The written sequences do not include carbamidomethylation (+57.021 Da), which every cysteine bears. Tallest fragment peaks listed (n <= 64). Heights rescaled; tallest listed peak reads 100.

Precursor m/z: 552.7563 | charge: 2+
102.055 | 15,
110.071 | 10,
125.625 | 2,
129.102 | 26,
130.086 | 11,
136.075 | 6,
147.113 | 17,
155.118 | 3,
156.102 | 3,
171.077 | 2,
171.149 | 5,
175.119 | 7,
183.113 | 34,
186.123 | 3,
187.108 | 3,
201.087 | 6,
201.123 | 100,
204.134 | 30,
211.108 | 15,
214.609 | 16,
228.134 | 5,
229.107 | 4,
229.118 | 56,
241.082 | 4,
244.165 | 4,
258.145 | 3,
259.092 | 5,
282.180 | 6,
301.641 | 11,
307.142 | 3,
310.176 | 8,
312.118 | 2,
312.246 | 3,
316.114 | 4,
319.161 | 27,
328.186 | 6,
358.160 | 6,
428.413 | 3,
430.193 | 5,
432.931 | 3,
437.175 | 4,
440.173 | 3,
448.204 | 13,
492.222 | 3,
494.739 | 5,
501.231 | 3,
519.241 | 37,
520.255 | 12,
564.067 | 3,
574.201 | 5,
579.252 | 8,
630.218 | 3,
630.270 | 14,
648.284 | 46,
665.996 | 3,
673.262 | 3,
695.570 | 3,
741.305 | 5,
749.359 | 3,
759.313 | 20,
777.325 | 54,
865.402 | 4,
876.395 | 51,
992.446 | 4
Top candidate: EVVEEAEN(+0.98)GK
Confidence: 0.99
Modifications: deamidation on N8; Calculated monoisotopic mass: 1103.4982 Da; Precursor error: -0.2 ppm; Bond coverage: 8 of 9
Peak labels:
147.113: y1+
204.134: y2+
319.161: y3+
448.204: y4+
519.241: y5+
648.284: y6+
777.325: y7+
876.395: y8+
229.118: b2+
328.186: b3+
129.102: y1-H2O+
130.086: y1-NH3+
186.123: y2-H2O+
187.108: y2-NH3+
430.193: y4-H2O+
501.231: y5-H2O+
630.270: y6-H2O+
759.313: y7-H2O+
211.108: b2-H2O+
310.176: b3-H2O+
102.055: a1+
201.123: a2+
201.087: internal-EA
241.082: internal-EE-H2O
259.092: internal-EE
316.114: internal-AEN(+0.98)
358.160: internal-VEE

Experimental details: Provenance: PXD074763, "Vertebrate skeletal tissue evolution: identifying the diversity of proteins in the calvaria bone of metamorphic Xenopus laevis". The sample was obtained from Xenopus laevis. Sample conditions: material: calvaria bone (frontoparietal); time: stage NF60 (metamorphic tadpole). The protease here was trypsin. Instrument: Q Exactive HF-X, HCD.